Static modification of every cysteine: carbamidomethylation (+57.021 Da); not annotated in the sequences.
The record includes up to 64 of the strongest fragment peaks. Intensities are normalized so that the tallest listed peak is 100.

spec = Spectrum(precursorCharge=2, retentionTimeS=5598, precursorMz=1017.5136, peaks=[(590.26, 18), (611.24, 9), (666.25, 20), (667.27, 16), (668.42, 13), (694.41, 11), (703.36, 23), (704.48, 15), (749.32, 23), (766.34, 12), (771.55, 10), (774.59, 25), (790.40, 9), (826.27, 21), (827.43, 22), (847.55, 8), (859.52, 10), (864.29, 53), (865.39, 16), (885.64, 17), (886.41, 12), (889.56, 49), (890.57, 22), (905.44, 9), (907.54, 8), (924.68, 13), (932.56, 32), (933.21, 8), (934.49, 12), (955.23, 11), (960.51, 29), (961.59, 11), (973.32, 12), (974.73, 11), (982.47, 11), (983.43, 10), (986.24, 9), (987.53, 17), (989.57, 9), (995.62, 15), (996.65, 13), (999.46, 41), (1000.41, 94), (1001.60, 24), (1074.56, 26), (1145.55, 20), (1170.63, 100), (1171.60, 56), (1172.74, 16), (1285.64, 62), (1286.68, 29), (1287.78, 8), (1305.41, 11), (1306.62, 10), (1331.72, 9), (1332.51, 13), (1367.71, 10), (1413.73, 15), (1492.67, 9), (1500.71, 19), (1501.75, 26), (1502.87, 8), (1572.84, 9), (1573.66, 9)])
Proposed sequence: GIFSESQDPLADALQDSIK [near certain]
Theoretical neutral mass: 2032.9953 Da
Precursor error: +8.5 ppm
Matched intensity: 48%
Backbone bonds with an ion: 10 of 18
Precursor neutral mass: 2033.013 Da
Matched peaks: y5+ at 590.26, y6+ at 703.36, b7+ at 749.32, b8+ at 864.29, b8+ 13C at 865.39, y8+ at 889.56, y8+ 13C at 890.57, y17++ at 932.56, y9+ at 960.51, y9+ 13C at 961.59, b10+ at 1074.56, b11+ at 1145.55, y11+ at 1170.63, y11+ 13C at 1171.60, y12+ at 1285.64, y12+ 13C at 1286.68, b13+ at 1331.72, y13+ at 1413.73, y14+ at 1500.71, b15+ at 1572.84, b15+ 13C at 1573.66

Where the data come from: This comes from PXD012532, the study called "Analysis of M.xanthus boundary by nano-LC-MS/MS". Source species: Myxococcus xanthus DK 1622. Sample details: strain: DK1622; material: colony cells from interaction zone; medium: CTT agar (1.5%); pairing: wild type with wild type (non-boundary); genotype: wild type. Cleavage enzyme: trypsin. Instrument: LTQ Orbitrap Velos; fragmentation: CID. Fragments were measured at unit resolution, so match them within 0.5 m/z.